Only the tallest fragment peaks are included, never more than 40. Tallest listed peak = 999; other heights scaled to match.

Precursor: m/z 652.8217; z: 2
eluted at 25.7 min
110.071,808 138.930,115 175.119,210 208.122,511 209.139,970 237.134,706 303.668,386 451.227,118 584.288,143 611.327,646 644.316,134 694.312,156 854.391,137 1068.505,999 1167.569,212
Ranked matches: {"HVDVQDHGLER": "99%"}
Chemical formula: C54H85N19O19 | Theoretical neutral mass: 1303.6269 Da | Bond coverage: 5 of 10 | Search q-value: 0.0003 | Observed mass: 1303.629 Da | Order taken from the database: D3-V4, Q5-D6, H7-E10
Peak assignments: 175.119 (y1); 611.327 (y5); 1068.505 (y9); 1167.569 (y10); 584.288 (y10(2+)); 237.134 (b2); 451.227 (b4); 694.312 (b6); 209.139 (a2); 110.071 (Imm-H)

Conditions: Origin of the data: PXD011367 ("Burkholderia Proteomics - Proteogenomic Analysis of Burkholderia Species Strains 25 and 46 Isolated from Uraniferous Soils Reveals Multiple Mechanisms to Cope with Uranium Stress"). The origin of the sample is Burkholderia sp. H5.7(2011). Recorded for this sample: strain: SRS-46; genome: SAMN08567954; material: cells; treatment: untreated (no uranium); dose: 0 µM uranium; time: 1 day; medium: 4 M medium with 0.04% yeast extract. The enzyme used for digestion was trypsin. MS/MS acquired on Q Exactive.